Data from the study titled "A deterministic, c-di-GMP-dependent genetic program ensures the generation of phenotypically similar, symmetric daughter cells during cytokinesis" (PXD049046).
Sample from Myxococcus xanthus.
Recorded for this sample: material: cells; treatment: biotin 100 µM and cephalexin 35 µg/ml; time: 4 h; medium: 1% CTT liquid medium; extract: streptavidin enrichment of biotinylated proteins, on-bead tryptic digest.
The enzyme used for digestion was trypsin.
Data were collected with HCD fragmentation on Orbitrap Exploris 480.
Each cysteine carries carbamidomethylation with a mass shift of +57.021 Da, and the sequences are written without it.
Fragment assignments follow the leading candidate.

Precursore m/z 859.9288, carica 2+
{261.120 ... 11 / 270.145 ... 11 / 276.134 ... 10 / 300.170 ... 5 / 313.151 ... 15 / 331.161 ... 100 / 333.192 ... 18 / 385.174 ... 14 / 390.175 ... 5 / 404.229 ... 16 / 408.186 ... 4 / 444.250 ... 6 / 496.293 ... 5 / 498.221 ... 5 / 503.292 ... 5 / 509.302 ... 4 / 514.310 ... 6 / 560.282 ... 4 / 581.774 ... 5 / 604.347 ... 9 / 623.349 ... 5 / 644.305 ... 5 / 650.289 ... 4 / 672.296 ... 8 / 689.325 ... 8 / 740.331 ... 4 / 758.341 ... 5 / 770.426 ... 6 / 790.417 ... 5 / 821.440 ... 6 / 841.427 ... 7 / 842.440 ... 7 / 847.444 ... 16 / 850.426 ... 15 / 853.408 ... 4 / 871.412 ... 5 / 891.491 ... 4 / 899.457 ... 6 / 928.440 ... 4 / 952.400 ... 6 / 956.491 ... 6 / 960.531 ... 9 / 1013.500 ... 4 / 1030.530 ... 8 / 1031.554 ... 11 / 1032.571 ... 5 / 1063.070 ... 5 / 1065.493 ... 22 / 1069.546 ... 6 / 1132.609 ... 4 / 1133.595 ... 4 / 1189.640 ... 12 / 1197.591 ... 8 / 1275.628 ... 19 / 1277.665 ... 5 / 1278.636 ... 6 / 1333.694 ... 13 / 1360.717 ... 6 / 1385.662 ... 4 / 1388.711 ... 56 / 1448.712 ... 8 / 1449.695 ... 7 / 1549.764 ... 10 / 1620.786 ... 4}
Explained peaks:
- 261.120: y2
- 408.186: y3
- 650.289: y5
- 1030.530: y9
- 689.325: b7
- 899.457: b9
- 956.491: b10
- 390.175: y3-H2O
- 1013.500: y9-NH3
- 672.296: b7-NH3
Best hit: VGAFAENPLGLQNFQN, probable, 90%
Modified residues: none
Calculated monoisotopic mass: 1717.8424 Da
Precursor mass error: +0.4 ppm
Backbone bonds with an ion: 6 of 15
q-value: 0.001
Precursor neutral mass: 1717.843 Da
Residues whose order the peaks leave open: V1-N7, P8-L9, Q12-N13, Q15-N16